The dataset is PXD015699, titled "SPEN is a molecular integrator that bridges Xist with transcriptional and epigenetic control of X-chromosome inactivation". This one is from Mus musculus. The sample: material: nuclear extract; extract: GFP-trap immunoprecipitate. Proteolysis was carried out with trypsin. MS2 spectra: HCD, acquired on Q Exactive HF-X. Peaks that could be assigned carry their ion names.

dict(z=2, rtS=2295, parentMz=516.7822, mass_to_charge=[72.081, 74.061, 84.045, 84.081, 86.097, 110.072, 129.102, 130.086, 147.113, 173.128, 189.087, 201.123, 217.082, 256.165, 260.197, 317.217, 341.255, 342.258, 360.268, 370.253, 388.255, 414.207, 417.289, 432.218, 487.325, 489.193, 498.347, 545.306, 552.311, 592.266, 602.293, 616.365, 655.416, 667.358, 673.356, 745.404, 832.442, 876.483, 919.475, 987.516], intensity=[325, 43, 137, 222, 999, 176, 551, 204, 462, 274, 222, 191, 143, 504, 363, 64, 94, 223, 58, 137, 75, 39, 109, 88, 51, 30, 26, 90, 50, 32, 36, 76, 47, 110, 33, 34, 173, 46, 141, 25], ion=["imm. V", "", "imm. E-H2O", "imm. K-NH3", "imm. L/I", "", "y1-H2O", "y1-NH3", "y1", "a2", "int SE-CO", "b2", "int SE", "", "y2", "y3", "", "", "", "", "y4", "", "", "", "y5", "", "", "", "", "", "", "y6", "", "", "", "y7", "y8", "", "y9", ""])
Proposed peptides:
#1 LSSEEVAGLK [confident]
Molecular formula: C44H77N11O17
Mass error: -0.0 ppm
Bonds covered: 9 of 9
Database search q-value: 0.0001
Taxon: Mus musculus
Observed mass: 1031.550 Da